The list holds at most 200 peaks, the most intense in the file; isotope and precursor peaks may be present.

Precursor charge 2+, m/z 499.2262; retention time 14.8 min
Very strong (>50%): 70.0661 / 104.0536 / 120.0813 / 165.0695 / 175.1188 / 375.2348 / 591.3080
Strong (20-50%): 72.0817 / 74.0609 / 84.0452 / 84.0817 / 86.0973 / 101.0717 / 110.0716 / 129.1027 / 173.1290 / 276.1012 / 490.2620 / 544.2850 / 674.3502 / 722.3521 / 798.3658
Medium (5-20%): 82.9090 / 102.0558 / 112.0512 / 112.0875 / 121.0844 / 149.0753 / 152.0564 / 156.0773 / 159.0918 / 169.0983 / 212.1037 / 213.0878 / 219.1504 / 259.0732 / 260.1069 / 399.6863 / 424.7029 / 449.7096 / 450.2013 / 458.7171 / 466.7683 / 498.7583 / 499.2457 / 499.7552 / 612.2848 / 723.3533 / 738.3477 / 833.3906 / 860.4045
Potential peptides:
#1 M(+15.99)QMTDTVR: 0.99
Mods: oxidation on M1; Formula: C38H68N12O15S2; Matched intensity: 44%; Bond coverage: 5 of 7; Order not fixed by the main ion series: M1-Q2, T6-V7
Annotation: y1 +R at 175.1188, y3 +TV at 375.2348, y4 +D at 490.2620, y5 +T at 591.3080, y6 +M at 722.3521, b2 +M(+15.99)Q at 276.1012, b2-CH4SO at 212.1037, b2-NH3 at 259.0732, Imm-V at 72.0817, Imm-T at 74.0609, Imm-Q-NH3 at 84.0452, Imm-Q at 101.0717, Imm-M at 104.0536, Imm-R-NH3 at 112.0875, y6 13C at 723.3533

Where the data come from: Species: Paracoccus denitrificans PD1222. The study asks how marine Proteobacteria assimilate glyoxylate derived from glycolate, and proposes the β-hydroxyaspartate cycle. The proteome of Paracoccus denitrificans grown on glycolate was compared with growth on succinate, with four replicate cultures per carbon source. Sample conditions: strain: PD1222; material: cells; time: mid-exponential phase; extract: SDS lysate, tryptic peptides (SP3). Digestion was done with trypsin. Instrument used: Q Exactive.